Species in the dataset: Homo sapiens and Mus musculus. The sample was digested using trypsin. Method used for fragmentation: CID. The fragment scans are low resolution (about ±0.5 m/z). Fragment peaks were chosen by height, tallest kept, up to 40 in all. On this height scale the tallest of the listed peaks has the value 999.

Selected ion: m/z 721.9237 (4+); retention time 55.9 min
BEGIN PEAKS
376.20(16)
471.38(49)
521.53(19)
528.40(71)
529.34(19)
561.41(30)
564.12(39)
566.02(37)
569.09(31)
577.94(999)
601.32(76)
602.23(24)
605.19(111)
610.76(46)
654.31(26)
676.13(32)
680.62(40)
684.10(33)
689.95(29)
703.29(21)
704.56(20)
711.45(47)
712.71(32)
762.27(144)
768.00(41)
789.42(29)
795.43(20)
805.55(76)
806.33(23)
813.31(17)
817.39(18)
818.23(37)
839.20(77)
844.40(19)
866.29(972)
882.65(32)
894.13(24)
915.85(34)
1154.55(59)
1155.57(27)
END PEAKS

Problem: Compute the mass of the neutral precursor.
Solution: With 1.00728 as the proton mass, (m/z − 1.00728) × 4 = 2883.666 Da.

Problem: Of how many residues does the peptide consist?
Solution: 20 residues.

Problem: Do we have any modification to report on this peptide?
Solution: Yes. Present: a TMT 6/10/11-plex tag on K2, a TMT 6/10/11-plex tag on K17 and a TMT 6/10/11-plex tag on K20.

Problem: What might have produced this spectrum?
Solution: LK(tmt)PDEGGEVPVLNVSYK(tmt)PQK(tmt), high

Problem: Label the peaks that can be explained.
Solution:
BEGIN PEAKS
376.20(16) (y1)
471.38(49) (b2)
521.53(19) (?)
528.40(71) (b8²⁺)
529.34(19) (?)
561.41(30) (y5²⁺)
564.12(39) (?)
566.02(37) (?)
569.09(31) (?)
577.94(999) (b9²⁺ or y11³⁺)
601.32(76) (y3)
602.23(24) (y3 isotope)
605.19(111) (y6²⁺ or y12-NH3³⁺)
610.76(46) (?)
654.31(26) (?)
676.13(32) (b11²⁺)
680.62(40) (?)
684.10(33) (?)
689.95(29) (?)
703.29(21) (?)
704.56(20) (?)
711.45(47) (y8²⁺)
712.71(32) (?)
762.27(144) (b17³⁺)
768.00(41) (y9²⁺)
789.42(29) (b13²⁺)
795.43(20) (b5-NH3)
805.55(76) (?)
806.33(23) (?)
813.31(17) (?)
817.39(18) (?)
818.23(37) (?)
839.20(77) (b14²⁺)
844.40(19) (?)
866.29(972) (y11²⁺)
882.65(32) (b15²⁺)
894.13(24) (?)
915.85(34) (?)
1154.55(59) (b9)
1155.57(27) (b9 isotope)
END PEAKS

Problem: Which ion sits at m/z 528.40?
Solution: Peak at m/z 528.40, assigned b8²⁺: the first 8 residues (LKPDEGGE), charge 2+.

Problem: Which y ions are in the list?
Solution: y1, y3, y5, y8, y9 and y11.

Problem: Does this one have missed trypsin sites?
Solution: None present.

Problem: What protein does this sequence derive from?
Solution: ATP-binding cassette sub-family E member 1 (ABCE1, P61221, Homo sapiens), residues 396 to 415; number of other genes with the same peptide: 1.